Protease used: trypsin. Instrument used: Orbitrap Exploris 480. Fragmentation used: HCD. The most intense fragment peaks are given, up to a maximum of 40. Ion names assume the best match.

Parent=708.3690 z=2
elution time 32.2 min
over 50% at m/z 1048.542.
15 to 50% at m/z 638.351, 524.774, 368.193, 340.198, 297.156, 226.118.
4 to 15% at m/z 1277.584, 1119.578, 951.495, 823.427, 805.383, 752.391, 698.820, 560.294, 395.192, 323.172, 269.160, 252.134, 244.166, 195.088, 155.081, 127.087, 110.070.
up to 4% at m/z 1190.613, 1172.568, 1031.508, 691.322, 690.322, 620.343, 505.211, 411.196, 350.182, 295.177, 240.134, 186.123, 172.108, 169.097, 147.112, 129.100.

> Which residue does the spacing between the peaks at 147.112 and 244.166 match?
The gap is 97.054, which matches proline (P), residue mass 97.053.

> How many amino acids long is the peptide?
Length: 16 residues.

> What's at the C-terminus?
Lysine, i.e. K.

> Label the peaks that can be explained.
127.087 a2; 129.100 y1-H2O; 147.112 y1; 155.081 b2; 169.097 internal PA; 226.118 b3; 240.134 internal PAA; 244.166 y2; 269.160 a4; 297.156 b4; 340.198 a5; 350.182 b5-H2O; 368.193 b5; 395.192 internal PPAE; 411.196 internal PGAAN; 524.774 y11++; 560.294 y12++; 620.343 y6-H2O; 638.351 y6; 752.391 y7; 823.427 y8; 951.495 y10; 1031.508 y11-NH3; 1048.542 y11; 1119.578 y12; 1172.568 b14; 1190.613 y13

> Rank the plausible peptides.
GPAAAPGAANPPAEPK [99%]

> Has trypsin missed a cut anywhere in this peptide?
No missed sites.

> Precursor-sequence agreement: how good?
The expected m/z is 708.3675, making the error +2.1 ppm.